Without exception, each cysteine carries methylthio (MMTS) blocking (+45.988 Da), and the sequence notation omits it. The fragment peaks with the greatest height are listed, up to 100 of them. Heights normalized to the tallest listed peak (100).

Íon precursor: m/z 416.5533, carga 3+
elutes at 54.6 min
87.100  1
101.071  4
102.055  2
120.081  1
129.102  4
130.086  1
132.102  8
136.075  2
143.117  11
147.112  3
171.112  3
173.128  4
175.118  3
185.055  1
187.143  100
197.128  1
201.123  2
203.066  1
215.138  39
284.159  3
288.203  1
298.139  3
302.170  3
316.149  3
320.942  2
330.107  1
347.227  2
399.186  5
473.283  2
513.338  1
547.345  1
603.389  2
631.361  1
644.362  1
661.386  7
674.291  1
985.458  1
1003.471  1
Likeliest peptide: not identified
Precursor neutral mass: 1246.638 Da

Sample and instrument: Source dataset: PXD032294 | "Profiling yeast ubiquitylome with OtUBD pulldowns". Organism of origin: Saccharomyces cerevisiae. Conditions of this sample: material: whole cell lysate, affinity pulldown eluate; medium: YPD; time: mid-exponential phase. Protein cleavage by trypsin. Data acquired on Q Exactive.